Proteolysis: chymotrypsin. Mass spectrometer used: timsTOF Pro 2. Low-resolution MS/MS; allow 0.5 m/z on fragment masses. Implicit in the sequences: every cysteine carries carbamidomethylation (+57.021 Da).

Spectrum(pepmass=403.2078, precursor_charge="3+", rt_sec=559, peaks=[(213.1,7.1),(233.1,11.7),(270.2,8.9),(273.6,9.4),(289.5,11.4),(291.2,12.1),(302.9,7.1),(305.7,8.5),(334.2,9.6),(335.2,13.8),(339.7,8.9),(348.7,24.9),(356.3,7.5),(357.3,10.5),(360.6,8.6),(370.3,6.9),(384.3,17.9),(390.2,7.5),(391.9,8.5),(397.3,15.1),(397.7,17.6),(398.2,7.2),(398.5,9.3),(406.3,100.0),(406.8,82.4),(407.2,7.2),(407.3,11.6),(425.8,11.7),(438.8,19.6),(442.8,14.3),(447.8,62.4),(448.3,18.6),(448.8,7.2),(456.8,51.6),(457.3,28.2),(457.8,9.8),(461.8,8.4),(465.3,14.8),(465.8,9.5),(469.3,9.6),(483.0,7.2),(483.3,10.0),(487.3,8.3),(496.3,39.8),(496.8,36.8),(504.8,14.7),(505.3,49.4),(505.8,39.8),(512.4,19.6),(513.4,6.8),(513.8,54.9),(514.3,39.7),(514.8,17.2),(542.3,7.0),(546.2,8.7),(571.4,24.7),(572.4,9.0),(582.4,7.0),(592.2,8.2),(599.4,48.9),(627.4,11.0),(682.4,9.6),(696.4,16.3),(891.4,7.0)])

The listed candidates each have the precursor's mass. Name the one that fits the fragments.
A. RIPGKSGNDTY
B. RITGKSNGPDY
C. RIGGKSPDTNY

RIGGKSPDTNY, labeled C. Matches (b and y ions) = 8 for A, 5 for B and 11 for C.

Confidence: high
Ions assigned: b2 (270.2) | b6-H2O++ (291.2) | b7++ (348.7) | a4 (356.3) | b4 (384.3) | b8++ (406.3) | b9-H2O++ (447.8) | b9++ (456.8) | b10-H2O++ (504.8) | b5 (512.4) | b5 13C (513.4) | b10++ (513.8) | b6-NH3 (582.4) | y5-NH3 (592.2) | b6 (599.4) | b7 or y6 (696.4)